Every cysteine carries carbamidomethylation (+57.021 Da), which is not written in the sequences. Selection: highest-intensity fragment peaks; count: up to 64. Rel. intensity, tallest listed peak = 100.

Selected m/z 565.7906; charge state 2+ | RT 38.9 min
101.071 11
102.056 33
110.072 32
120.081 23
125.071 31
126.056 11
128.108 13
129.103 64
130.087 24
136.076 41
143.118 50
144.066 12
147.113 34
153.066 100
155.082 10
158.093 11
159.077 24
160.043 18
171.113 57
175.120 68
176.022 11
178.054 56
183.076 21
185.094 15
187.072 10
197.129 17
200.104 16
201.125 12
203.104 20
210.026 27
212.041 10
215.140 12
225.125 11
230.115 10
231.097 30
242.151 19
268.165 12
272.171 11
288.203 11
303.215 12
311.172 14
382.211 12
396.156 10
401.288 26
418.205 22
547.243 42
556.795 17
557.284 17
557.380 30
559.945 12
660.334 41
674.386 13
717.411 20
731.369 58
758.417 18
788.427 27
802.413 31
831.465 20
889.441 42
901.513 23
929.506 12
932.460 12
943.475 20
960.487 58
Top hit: GLASAAIEAGDR, fairly confident, 90%
PTMs: none; Formula: C46H79N15O18; Calculated monoisotopic mass: 1129.5728 Da; Precursor error: -5.4 ppm; Matched intensity: 38%; Cleavages seen: 8 of 11; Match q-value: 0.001; Protein: DUF1641 domain-containing protein (KB449_34310, A0ABT6TTK9); Position in protein: 89-100; Precursor neutral mass: 1129.567 Da
Explained peaks:
y1: 175.120
y4: 418.205
y5: 547.243
y6: 660.334
y7: 731.369
y8: 802.413
y9: 889.441
y10: 960.487
b2: 171.113
b3: 242.151
y1-NH3: 158.093
b4-H2O: 311.172
b5-H2O: 382.211
a2: 143.118
precursor-H2O^2: 556.795
precursor-NH3^2: 557.284
internal ASA: 230.115
imm(E): 102.056

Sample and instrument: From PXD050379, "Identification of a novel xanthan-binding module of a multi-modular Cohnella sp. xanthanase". The sample material stems from Cohnella sp. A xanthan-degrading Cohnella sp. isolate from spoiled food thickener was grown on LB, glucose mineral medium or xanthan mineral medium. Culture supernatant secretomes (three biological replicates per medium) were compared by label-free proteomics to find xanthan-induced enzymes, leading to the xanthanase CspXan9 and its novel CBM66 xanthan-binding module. Culture supernatants in LDS buffer, short NuPAGE run, in-gel trypsin digestion; nanoLC C18 110 min gradient on Q Exactive HF-X, positive DDA HCD; MaxQuant LFQ. Sample conditions: strain: 56 VKM B-36720; genome: JAZDQE000000000; material: culture supernatant (secretome); extract: in-gel tryptic digest. The enzyme used for digestion was trypsin. The peptide ions were fragmented by HCD.